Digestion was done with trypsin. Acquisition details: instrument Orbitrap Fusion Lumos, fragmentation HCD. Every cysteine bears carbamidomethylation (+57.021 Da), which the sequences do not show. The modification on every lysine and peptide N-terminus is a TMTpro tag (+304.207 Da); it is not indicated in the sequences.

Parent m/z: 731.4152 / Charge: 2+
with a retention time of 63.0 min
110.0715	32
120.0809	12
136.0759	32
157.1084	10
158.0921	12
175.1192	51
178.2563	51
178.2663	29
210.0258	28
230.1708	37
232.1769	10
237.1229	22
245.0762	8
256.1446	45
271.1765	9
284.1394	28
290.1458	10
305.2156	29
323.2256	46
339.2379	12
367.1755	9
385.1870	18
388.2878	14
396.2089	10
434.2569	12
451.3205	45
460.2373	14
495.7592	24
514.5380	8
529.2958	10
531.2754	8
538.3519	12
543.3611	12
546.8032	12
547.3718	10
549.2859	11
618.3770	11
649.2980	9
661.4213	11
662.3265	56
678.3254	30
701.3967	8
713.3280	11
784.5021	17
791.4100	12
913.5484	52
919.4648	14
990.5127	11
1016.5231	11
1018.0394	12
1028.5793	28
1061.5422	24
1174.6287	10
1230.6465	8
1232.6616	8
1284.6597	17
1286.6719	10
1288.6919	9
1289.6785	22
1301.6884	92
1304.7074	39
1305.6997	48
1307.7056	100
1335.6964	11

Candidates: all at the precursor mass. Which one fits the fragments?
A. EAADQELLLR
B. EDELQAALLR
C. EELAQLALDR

B fits best. Matching the b and y ions to the spectrum gives 5 for A, 13 for B and 4 for C.

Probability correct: 99%
Fragment annotation:
m/z 175.1192: y1
m/z 543.3611: y5
m/z 784.5021: y7
m/z 913.5484: y8
m/z 1028.5793: y9
m/z 434.2569: b1
m/z 549.2859: b2
m/z 678.3254: b3
m/z 791.4100: b4
m/z 919.4648: b5
m/z 990.5127: b6
m/z 1061.5422: b7
m/z 1174.6287: b8
m/z 157.1084: y1-H2O
m/z 158.0921: y1-NH3
m/z 271.1765: y2-NH3
m/z 531.2754: b2-H2O
m/z 305.2156: whole tag